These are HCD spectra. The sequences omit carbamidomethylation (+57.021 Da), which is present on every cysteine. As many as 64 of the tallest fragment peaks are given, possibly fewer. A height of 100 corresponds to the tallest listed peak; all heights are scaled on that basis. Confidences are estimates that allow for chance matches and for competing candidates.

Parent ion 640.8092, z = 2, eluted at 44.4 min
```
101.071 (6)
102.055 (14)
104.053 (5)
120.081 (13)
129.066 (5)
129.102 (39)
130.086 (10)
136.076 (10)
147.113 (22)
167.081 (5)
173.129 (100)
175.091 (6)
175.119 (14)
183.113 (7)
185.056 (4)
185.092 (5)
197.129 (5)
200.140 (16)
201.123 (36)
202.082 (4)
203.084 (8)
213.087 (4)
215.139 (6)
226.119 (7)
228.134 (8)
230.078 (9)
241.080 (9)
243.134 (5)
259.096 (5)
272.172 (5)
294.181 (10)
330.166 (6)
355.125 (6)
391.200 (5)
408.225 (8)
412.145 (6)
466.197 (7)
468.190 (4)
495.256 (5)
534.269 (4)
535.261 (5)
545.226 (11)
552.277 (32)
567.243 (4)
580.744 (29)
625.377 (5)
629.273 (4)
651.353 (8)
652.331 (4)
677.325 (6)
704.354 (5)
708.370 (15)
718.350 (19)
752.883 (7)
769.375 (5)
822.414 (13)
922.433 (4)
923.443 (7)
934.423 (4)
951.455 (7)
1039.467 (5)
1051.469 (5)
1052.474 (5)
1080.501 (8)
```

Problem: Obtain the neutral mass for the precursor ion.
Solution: A neutral mass of 1279.604 Da follows from (m/z − 1.00728) × 2.

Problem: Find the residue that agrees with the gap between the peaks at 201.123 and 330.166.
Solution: They sit 129.043 apart, and that matches glutamate (E) (residue mass 129.043).

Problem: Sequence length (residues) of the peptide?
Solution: Peptide length = 12 residues.

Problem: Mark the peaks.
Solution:
- 102.055: immonium E
- 120.081: immonium F
- 129.102: y1-H2O
- 130.086: y1-NH3
- 147.113: y1
- 173.129: a2
- 183.113: b2-H2O
- 201.123: b2
- 202.082: int SN
- 215.139: int LE-CO
- 243.134: int LE
- 294.181: y2
- 330.166: b3
- 391.200: y3-NH3
- 408.225: y3
- 495.256: y4
- 534.269: y5-H2O
- 552.277: y5
- 651.353: y6
- 708.370: y7
- 822.414: y8
- 934.423: y9-NH3
- 951.455: y9
- 1080.501: y10

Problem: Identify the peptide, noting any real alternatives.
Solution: SLEENGVGSNFK
Certainty: 0.99

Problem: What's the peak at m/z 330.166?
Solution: m/z 330.166 is identified as b3, representing the first 3 residues (SLE), charge 1+.

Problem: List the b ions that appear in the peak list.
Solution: b2 and b3.

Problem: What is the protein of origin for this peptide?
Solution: Dedicator of cytokinesis protein 8 (DOCK8, Q8NF50), residues 451 to 462.

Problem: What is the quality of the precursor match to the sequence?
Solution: Computed m/z 640.8095, giving -0.5 ppm error.